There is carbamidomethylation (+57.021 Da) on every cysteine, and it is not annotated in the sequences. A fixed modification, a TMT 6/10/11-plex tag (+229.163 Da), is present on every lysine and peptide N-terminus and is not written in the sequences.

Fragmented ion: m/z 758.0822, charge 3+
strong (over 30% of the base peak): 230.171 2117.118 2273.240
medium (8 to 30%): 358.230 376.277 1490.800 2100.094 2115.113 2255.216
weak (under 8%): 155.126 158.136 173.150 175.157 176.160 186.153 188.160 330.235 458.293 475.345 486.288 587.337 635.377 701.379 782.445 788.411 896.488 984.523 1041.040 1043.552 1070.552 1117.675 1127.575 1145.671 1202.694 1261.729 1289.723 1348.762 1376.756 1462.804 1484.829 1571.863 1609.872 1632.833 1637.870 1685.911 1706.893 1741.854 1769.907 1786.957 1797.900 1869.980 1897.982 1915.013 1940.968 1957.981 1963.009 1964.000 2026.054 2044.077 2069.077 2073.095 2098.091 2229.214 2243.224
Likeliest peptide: QQTNSKGSSNFCVK
P(correct): 0.99
Chemical formula: C88[13C]12H165N24[15N]3O30S
Backbone bonds with an ion: 13 of 13
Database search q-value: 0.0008
Protein match: S-adenosylhomocysteine hydrolase-like protein 1 (AHCYL1, O43865)
Position in protein: 95-108
Neutral mass: 2271.225 Da
Order taken from the database: none
Assigned peaks: 376.277: y1; 475.345: y2; 635.377: y3; 782.445: y4; 896.488: y5; 1070.552: y7; 1127.575: y8; 1484.829: y9; 1571.863: y10; 1685.911: y11; 1786.957: y12; 1915.013: y13; 358.230: b1; 486.288: b2; 587.337: b3; 701.379: b4; 788.411: b5; 1145.671: b6; 1202.694: b7; 1289.723: b8; 1376.756: b9; 1490.800: b10; 1637.870: b11; 1797.900: b12; 1897.982: y13-NH3; 330.235: a1; 458.293: a2; 1117.675: a6; 1261.729: a8; 1348.762: a9; 1462.804: a10; 1609.872: a11; 1769.907: a12; 230.171: tag ion

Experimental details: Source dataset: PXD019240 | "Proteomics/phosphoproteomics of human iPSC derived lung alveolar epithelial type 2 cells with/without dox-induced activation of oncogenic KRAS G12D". The sample was sourced from Homo sapiens. The protease here was trypsin. Acquisition instrument: Q Exactive HF-X. Processing: isotope clusters collapsed and converted to charge 1; other peaks left as measured.